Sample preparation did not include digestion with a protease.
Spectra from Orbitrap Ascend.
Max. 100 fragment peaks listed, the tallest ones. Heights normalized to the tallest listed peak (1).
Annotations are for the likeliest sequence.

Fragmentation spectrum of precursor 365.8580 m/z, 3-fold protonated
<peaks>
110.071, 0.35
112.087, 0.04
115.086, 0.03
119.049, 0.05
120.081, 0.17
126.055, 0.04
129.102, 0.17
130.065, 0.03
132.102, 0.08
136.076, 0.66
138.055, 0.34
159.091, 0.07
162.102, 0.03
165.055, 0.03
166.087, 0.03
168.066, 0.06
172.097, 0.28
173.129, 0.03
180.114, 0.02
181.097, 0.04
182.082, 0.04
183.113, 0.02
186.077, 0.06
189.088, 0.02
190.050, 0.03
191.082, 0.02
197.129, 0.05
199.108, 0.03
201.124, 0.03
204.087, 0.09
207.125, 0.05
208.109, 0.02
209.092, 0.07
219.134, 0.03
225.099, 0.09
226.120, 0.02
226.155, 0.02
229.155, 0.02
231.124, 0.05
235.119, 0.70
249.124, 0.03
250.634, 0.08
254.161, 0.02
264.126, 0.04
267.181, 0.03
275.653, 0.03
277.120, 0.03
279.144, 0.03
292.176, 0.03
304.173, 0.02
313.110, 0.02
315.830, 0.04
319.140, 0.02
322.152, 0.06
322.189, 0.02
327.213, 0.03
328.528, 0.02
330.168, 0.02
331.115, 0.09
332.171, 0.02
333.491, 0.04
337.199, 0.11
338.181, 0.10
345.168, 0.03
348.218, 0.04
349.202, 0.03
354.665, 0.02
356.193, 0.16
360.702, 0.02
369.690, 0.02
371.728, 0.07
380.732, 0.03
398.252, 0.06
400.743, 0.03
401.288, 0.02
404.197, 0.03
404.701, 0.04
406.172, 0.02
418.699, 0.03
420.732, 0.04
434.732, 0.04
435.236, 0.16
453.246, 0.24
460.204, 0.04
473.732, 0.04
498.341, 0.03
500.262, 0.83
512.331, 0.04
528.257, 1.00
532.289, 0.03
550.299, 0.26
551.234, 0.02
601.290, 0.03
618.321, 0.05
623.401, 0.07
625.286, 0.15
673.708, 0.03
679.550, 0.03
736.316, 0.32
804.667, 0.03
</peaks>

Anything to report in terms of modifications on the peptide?
Negative.

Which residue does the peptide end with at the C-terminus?
Leucine or isoleucine, L/I.

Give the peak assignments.
110.071 [imm H], 112.087 [imm R-NH3], 132.102 [y1], 136.076 [imm Y], 199.108 [a2], 201.124 [y2-H2O], 209.092 [b2-H2O], 219.134 [y2], 275.653 [y5^2+], 322.152 [int(PHS)], 332.171 [int(PPH)], 338.181 [y3-H2O], 356.193 [y3], 435.236 [y7^2+], 453.246 [y4], 473.732 [b8-H2O^2+], 528.257 [b4-H2O], 532.289 [y5-H2O], 550.299 [y5]

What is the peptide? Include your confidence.
EPRYPPHSL - almost certain, 99%

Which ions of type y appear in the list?
y1, y2, y3, y4, y5 and y7.

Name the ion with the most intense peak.
Ion: b4-H2O. m/z: 528.257. Corresponds to the first 4 residues (EPRY), charge 1+ after loss of water.

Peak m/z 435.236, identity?
The ion observed at m/z 435.236 is y7^2+. It represents the last 7 residues (RYPPHSL), charge 2+.

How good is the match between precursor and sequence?
Theory gives m/z 365.8576; the error is then +1.2 ppm.